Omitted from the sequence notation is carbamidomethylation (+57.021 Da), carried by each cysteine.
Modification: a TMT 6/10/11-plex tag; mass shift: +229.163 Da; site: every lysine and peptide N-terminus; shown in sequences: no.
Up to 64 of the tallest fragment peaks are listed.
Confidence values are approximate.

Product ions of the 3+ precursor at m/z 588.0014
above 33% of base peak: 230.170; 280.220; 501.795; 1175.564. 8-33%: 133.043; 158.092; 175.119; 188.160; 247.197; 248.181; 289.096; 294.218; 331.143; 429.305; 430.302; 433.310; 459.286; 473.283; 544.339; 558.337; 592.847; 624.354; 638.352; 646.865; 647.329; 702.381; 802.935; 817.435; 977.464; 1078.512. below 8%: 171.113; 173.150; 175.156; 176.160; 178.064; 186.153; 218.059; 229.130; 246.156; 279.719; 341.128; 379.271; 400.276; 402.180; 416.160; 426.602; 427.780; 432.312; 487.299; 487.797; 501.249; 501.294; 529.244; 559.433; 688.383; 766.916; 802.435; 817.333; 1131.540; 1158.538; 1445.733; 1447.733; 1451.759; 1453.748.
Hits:
1. KPTCGLCQLAR (0.99)
Modified residues: only the fixed ones | Calculated monoisotopic mass: 1760.9795 Da | Bonds covered: 10 of 10 | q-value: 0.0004 | Source protein: Diacylglycerol lipase-alpha (Dagla, Q5YLM1) | Position in protein: 312-322 | Protein's organism: Rattus norvegicus
Peak assignments: 133.043 (imm C(cam)), 158.092 (y1-NH3), 175.119 (y1), 229.130 (y2-NH3), 230.170 (whole tag), 246.156 (y2), 294.218 (b1++), 331.143 (int(CGL)), 402.180 (int(LCQ)), 416.160 (int(PTCG)), 473.283 (b4++), 487.299 (y4), 501.795 (b5++), 529.244 (int(PTCGL)), 558.337 (b6++), 559.433 (a1), 638.352 (b7++), 647.329 (y5), 702.381 (b8++), 817.435 (y7), 977.464 (y8), 1078.512 (y9), 1158.538 (y10-NH3), 1175.564 (y10)

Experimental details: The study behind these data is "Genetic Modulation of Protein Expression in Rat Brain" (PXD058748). The material is from Rattus norvegicus. The sample: material: whole brain. Protease for the digest: trypsin. MS/MS on Orbitrap Fusion, fragmentation by HCD.